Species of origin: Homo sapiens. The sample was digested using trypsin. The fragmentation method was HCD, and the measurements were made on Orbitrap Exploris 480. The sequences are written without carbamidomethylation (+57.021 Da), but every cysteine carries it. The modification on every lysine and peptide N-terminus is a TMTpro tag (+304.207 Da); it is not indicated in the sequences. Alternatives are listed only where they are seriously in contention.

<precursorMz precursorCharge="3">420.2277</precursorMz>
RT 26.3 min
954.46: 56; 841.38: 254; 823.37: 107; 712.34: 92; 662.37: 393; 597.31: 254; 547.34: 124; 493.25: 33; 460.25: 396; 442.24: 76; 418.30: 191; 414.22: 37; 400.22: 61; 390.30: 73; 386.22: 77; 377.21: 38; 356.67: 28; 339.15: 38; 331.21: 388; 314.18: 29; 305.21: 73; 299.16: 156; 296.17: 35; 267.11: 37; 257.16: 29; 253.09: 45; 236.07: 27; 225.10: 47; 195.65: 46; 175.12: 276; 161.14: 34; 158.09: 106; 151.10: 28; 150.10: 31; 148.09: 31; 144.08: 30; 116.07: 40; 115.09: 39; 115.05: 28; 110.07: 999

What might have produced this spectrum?
#1 IEN[+0.9840]HEGVR | 99%

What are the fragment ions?
110.07 [immonium H], 158.09 [y(1)-NH3], 175.12 [y(1)], 225.10 [N[+0.9840]H-CO internal], 253.09 [N[+0.9840]H internal], 257.16 [y(2)-NH3], 267.11 [HE internal], 299.16 [y(5)^2+], 305.21 [intact tag], 314.18 [y(3)-NH3], 331.21 [y(3)], 356.67 [y(6)^2+], 390.30 [a(1)], 400.22 [b(4)^2+], 414.22 [precursor-H2O^3+], 418.30 [b(1)], 442.24 [y(4)-H2O], 460.25 [y(4)], 493.25 [b(6)^2+], 547.34 [b(2)], 597.31 [y(5)], 662.37 [b(3)], 712.34 [y(6)], 823.37 [y(7)-H2O], 841.38 [y(7)]

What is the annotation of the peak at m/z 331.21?
The ion y(3) gives the peak at m/z 331.21; it corresponds to the last 3 residues (GVR), charge 1+.

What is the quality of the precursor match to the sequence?
Error in ppm: -2.0 (calculated m/z 420.2285).

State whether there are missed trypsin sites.
Missed cleavages: none.